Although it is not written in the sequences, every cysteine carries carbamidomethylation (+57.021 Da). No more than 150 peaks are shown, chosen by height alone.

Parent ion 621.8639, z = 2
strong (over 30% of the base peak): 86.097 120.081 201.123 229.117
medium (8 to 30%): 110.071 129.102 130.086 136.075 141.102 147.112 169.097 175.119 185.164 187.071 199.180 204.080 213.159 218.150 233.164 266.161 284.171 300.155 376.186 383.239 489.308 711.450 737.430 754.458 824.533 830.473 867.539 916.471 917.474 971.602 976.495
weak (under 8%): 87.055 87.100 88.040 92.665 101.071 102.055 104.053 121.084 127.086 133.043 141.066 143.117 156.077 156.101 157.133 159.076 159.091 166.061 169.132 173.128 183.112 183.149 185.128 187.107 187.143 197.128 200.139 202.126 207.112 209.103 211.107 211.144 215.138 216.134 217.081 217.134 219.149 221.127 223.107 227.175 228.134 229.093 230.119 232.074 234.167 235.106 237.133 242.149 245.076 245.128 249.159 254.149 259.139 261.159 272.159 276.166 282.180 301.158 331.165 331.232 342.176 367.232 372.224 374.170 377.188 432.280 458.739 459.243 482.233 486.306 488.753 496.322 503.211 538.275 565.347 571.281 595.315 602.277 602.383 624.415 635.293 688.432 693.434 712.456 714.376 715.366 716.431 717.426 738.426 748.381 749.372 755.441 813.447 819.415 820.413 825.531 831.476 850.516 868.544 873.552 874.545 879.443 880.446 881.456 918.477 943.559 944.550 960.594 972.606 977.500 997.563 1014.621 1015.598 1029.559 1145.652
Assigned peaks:
m/z 147.112: y1 +K
m/z 284.171: y2 +H
m/z 383.239: y3 +V
m/z 496.322: y4 +I
m/z 754.458: y6 +SK[Carbamyl]
m/z 867.539: y7 +I
m/z 229.117: b2 +DI
m/z 376.186: b3 +F
m/z 129.102: y1-H2O
m/z 130.086: y1-NH3
m/z 266.161: y2-H2O
m/z 737.430: y6-NH3
m/z 850.516: y7-NH3
m/z 211.107: b2-H2O
m/z 88.040: a1
m/z 201.123: a2
m/z 185.164: IV-CO internal
m/z 213.159: IV internal
m/z 233.164: IF-CO internal
m/z 237.133: VH internal
m/z 259.139: SK[Carbamyl] internal
m/z 261.159: IF internal
m/z 372.224: ISK[Carbamyl] internal
m/z 86.097: imm. L/I
m/z 110.071: imm. H
m/z 120.081: imm. F
m/z 87.100: imm. L/I M+1
m/z 121.084: imm. F M+1
m/z 202.126: a2 M+1
m/z 230.119: b2 M+1
m/z 234.167: IF-CO internal M+1
m/z 377.188: b3 M+1
m/z 868.544: y7 M+1
Hits:
  DIFISK[Carbamyl]IVHK - 75%
Measured neutral mass: 1241.713 Da

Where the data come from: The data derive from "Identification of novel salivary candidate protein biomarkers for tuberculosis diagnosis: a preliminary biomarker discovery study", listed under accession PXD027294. Taxonomy: Homo sapiens. Salivary proteins methanol/chloroform precipitated, FASP trypsin digestion, C18 desalting; nanoLC C18 (60 min 6-40% acetonitrile gradient) on Q Exactive Orbitrap, top-10 data-dependent acquisition, positive mode. Conditions of this sample: material: saliva. Protein cleavage by trypsin. Spectra were recorded on Q Exactive using HCD fragmentation.